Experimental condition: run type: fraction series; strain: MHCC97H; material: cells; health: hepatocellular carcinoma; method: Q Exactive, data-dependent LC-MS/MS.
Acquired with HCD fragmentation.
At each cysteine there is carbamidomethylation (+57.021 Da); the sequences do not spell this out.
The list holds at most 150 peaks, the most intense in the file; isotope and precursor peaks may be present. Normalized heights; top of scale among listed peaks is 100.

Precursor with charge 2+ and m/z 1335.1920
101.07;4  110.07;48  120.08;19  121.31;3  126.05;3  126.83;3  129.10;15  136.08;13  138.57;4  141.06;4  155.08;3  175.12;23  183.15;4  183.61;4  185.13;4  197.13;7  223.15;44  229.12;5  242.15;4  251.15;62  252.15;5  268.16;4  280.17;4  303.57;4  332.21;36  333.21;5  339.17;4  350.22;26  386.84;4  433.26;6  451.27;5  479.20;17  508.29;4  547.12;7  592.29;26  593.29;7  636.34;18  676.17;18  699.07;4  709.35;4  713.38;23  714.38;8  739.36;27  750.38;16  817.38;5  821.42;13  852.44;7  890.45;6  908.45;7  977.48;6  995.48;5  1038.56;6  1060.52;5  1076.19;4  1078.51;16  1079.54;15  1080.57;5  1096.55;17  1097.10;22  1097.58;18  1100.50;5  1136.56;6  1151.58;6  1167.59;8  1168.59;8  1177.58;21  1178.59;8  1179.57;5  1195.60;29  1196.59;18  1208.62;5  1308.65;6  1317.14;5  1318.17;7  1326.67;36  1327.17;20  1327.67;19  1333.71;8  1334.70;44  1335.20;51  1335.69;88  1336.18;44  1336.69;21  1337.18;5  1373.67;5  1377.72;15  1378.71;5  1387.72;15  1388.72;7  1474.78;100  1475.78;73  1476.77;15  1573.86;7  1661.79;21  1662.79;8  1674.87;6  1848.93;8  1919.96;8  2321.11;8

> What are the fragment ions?
y1+ +R 175.12, y4+ +CGS 479.20, y5+ +L 592.29, y6+ +F 739.36, y7+ +L 852.44, y9+ +NL 1079.54, y12+ +AVQ 1377.72, y13+ +P 1474.78, y14+ +V 1573.86, y15+ +T 1674.87, y17+ +SS 1848.93, y18+ +A 1919.96, b2+ +HL 251.15, b3+ +V 350.22, b4+ +T 451.27, b5+ +G 508.29, b6+ +Q 636.34, b7+ +N 750.38, b8+ +A 821.42, b9+ +S 908.45, b10+ +S 995.48, b11+ +T 1096.55, b12+ +V 1195.60, y22-H2O++ 1151.58, b3-H2O+ 332.21, b4-H2O+ 433.26, b9-H2O+ 890.45, b10-H2O+ 977.48, b11-H2O+ 1078.51, b12-H2O+ 1177.58, b22-NH3++ 1167.59, a2+ 223.15, prec-NH3++ 1326.67, int VP 197.13, int VPA 268.16, Q immonium 101.07, H immonium 110.07, F immonium 120.08, b2+ iso1 252.15, b3-H2O+ iso1 333.21, y5+ iso1 593.29, b12-H2O+ iso1 1178.59, b12+ iso1 1196.59, prec-NH3++ iso1 1327.17, prec-NH3++ iso2 1327.67, y13+ iso1 1475.78, y13+ iso2 1476.77

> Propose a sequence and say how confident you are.
HLVTGQNASSTVPAVQNLLFLCGSR
Confidence in the match: 0.99

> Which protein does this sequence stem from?
Glutamine amidotransferase-like class 1 domain-containing protein 1 (GATD1, Q8NB37), residues 195 to 219.

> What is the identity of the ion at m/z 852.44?
m/z 852.44 is assigned as y7+, that is, the last 7 residues (LFLCGSR), charge 1+.

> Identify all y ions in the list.
y1, y4, y5, y6, y7, y9, y12, y13, y14, y15, y17 and y18.